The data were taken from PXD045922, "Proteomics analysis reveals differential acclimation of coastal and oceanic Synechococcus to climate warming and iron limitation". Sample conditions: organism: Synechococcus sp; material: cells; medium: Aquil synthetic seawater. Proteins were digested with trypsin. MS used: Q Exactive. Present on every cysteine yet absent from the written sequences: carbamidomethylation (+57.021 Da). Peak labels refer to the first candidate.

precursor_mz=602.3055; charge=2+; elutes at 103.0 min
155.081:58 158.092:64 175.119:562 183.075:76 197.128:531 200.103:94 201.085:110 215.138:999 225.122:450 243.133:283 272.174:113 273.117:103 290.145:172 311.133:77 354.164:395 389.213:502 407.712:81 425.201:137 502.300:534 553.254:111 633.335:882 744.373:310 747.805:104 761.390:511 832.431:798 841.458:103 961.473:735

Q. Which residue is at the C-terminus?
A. R = arginine.

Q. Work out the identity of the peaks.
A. y(1) = 175.119, y(2) = 290.145, y(3) = 389.213, y(4) = 502.300, y(5) = 633.335, y(6) = 761.390, y(7) = 832.431, y(8) = 961.473, b(2) = 243.133, y(1)-NH3 = 158.092, y(2)-NH3 = 273.117, y(6)-NH3 = 744.373, y(7)-H2O++ = 407.712, b(2)-H2O = 225.122, b(3)-H2O = 354.164, b(4)-H2O = 425.201, b(5)-H2O = 553.254, a(2) = 215.138, int EA-H2O = 183.075, int AQ = 200.103, int EA = 201.085

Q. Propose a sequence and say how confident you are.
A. ELEAQMLVDR
Confidence: secure, 99%

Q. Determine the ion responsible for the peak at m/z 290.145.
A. At m/z 290.145: y(2), corresponding to the last 2 residues (DR), charge 1+.